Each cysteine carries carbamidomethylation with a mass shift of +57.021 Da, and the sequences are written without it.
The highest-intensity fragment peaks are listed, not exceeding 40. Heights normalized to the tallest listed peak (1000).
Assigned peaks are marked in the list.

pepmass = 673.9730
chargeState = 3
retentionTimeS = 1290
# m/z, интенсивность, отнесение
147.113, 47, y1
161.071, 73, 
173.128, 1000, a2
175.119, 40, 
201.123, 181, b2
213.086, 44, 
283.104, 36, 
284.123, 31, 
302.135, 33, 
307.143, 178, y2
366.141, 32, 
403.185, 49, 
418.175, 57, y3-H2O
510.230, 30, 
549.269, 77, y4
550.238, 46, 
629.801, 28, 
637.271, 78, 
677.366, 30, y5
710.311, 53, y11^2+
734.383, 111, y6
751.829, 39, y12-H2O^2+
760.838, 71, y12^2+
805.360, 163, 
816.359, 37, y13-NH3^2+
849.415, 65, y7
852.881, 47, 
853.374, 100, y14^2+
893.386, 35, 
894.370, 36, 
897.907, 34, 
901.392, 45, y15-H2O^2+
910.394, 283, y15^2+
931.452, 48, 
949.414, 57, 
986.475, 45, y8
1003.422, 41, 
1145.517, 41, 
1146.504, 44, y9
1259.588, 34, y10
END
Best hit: TVNGQTCICHN[+0.9840]GKLECK - 99%
PTMs: deamidation on N11; Monoisotopic mass: 2018.8972 Da; Share of listed intensity explained: 71%; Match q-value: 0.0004; Organism: Sparus aurata; Measured neutral mass: 2018.897 Da; Order not fixed by the main ion series: T1-V2, G4-Q5, L14-E15

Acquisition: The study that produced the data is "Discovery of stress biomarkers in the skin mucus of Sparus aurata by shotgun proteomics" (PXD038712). The sample was prepared from Sparus aurata. Sample details: material: skin mucus; treatment: hypoxia. Digestion enzyme: trypsin. Instrument | Q Exactive.